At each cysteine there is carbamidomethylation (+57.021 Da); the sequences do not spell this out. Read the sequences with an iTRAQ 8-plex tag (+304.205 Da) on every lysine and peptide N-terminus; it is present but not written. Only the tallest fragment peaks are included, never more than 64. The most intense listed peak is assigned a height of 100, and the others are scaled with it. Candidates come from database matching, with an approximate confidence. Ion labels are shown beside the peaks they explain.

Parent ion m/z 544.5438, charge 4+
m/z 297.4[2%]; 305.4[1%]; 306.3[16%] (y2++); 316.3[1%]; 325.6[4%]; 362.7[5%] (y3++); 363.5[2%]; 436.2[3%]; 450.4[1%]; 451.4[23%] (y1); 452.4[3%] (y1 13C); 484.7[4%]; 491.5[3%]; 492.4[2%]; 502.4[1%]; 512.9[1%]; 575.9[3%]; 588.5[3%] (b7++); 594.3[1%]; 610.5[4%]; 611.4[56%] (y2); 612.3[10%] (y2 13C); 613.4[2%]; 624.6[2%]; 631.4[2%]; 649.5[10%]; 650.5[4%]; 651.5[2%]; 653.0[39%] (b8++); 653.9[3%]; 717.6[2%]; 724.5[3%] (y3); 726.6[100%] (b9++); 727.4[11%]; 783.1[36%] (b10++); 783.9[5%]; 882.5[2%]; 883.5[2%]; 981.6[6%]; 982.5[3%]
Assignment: DIEREDIEFICK [fairly high, 90%]
Elemental formula: C81[13C]14H155N23[15N]2O30S | Theoretical neutral mass: 2174.1503 Da | Error: -1.9 ppm | Matched intensity: 77% | Bond coverage: 5 of 11 | Protein: T-complex protein 1 subunit delta (Cct4, Q7TPB1) | Location: 327-338 | Order not fixed by the main ion series: D1-I7

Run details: Sample from Rattus rattus. Conditions of this sample: material: INS-1E insulinoma cells; strain: INS-1E. Peptides were produced with trypsin as the protease. MS2 spectra: CID, acquired on LTQ Orbitrap Velos. Fragments were measured at unit resolution, so match them within 0.5 m/z.